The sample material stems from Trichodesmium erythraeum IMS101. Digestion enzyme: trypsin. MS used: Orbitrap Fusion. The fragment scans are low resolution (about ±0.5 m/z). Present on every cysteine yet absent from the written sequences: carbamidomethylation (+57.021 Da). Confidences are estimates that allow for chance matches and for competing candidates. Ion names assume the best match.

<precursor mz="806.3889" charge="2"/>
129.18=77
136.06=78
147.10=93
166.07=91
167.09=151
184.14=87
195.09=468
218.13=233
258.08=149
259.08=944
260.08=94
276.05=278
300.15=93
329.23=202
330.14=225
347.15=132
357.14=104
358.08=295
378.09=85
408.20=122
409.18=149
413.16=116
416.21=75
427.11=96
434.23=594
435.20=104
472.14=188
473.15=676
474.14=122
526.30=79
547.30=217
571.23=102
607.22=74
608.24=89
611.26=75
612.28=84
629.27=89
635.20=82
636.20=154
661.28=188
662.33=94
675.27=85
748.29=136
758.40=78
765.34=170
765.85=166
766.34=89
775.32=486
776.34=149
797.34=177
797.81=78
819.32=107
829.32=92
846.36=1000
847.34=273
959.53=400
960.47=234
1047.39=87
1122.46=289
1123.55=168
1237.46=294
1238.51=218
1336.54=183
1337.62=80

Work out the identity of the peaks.
147.10 → y1 +K
218.13 → y2 +A
434.23 → y4 +SE
547.30 → y5 +L
661.28 → y6 +N
775.32 → y7 +N
846.36 → y8 +A
959.53 → y9 +L
1122.46 → y10 +Y
1237.46 → y11 +D
1336.54 → y12 +V
276.05 → b2 +QM[+15.9949]
129.18 → y1-H2O
330.14 → y3-NH3
416.21 → y4-H2O
758.40 → y7-NH3
829.32 → y8-NH3
258.08 → b2-H2O
259.08 → b2-NH3
357.14 → b3-H2O
358.08 → b3-NH3
472.14 → b4-H2O
473.15 → b4-NH3
635.20 → b5-H2O
636.20 → b5-NH3
748.29 → b6-H2O
819.32 → b7-H2O
1047.39 → b9-H2O
347.15 → y3 or a3
797.34 → parent-H2O^2
136.06 → immonium Y
435.20 → y4 13C
474.14 → b4-NH3 13C
662.33 → y6 13C
776.34 → y7 13C
847.34 → y8 13C
960.47 → y9 13C
1123.55 → y10 13C
1238.51 → y11 13C
1337.62 → y12 13C

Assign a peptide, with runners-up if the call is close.
1) QM[+15.9949]VDYLANNLSEAK, secure, 99%